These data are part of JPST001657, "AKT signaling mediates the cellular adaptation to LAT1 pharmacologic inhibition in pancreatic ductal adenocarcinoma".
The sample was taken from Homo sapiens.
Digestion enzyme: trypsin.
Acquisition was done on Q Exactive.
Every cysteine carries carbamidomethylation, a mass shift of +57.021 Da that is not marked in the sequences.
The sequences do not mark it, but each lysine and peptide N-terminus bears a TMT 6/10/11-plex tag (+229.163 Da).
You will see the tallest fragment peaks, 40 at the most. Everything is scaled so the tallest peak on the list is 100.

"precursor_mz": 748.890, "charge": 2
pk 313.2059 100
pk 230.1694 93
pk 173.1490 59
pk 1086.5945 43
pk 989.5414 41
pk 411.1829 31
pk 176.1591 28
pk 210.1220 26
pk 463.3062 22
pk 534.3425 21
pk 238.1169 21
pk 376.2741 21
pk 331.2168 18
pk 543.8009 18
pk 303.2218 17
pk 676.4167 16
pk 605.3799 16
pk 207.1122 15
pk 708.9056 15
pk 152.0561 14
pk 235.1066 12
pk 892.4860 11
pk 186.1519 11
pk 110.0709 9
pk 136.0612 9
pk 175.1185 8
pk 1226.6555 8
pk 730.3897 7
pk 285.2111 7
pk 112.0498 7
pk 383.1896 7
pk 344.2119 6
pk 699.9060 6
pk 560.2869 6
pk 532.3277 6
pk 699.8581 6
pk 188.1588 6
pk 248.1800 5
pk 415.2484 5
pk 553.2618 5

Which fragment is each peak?
376.2741  y1
463.3062  y2
534.3425  y3
605.3799  y4
676.4167  y5
892.4860  y7
989.5414  y8
1086.5945  y9
543.8009  y9 2+
411.1829  b1
383.1896  a1
699.9060  parent-H3PO4 2+
553.2618  internal PPSEAA
230.1694  whole tag

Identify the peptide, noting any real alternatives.
T(ph)PPSEAAASK
Match confidence: 99%

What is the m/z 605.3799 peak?
At m/z 605.3799: y4, corresponding to the last 4 residues (AASK), charge 1+.

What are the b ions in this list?
b1.

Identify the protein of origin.
Kinectin (KTN1, Q86UP2), residues 153 to 162.

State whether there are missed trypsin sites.
No missed sites.